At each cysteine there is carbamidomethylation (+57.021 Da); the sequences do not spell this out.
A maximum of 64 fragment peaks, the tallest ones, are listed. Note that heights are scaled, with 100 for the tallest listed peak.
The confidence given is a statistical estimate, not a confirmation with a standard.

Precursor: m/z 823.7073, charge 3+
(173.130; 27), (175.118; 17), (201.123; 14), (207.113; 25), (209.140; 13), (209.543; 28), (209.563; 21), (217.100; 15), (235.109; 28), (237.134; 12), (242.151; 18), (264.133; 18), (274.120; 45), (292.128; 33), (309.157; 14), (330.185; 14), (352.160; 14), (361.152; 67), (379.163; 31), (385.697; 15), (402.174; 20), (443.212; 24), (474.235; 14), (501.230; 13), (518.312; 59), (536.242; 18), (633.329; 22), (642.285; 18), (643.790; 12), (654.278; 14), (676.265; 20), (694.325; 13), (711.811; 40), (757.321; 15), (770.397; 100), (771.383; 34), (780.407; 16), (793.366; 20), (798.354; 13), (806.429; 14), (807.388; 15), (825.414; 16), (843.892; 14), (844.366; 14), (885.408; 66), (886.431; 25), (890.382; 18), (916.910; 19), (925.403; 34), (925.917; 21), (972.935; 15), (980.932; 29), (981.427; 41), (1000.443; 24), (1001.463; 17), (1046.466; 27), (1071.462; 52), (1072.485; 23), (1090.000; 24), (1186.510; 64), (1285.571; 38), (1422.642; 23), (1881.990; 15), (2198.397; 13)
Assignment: GSFSIQYTYHVDAN[+0.9840]DHDQSRK
Estimated confidence: near certain, 99%
Modified residues: deamidation on N14; Intensity explained: 65%; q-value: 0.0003; Protein: Semenogelin-1 (SEMG1, P04279); Observed mass: 2468.100 Da
Marked peaks: 201.123 -> internal SI, 207.113 -> internal SF-CO, 209.140 -> internal HV-CO, 235.109 -> internal SF, 237.134 -> internal HV, 242.151 -> internal IQ, 264.133 -> a3, 274.120 -> b3-H2O, 292.128 -> b3, 352.160 -> internal HVD, 361.152 -> b4-H2O, 379.163 -> b4, 385.697 -> y6++, 402.174 -> internal TYH, 443.212 -> y7++, 474.235 -> b5-H2O, 518.312 -> y4, 536.242 -> y9++, 633.329 -> y5, 711.811 -> y12++, 770.397 -> y6, 793.366 -> y13++, 843.892 -> y14++, 885.408 -> y7, 916.910 -> y15-NH3++, 925.403 -> y15++, 980.932 -> y16-NH3++, 981.427 -> y16-NH3++ 13C, 1000.443 -> y8, 1071.462 -> y9, 1186.510 -> y10, 1285.571 -> y11, 1422.642 -> y12

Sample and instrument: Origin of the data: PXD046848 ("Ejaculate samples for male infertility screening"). The sample was taken from Homo sapiens. Sample conditions: material: whole ejaculate; clinical group: healthy normozoospermic fertile. Cleaved with trypsin. Data acquired on Q Exactive HF.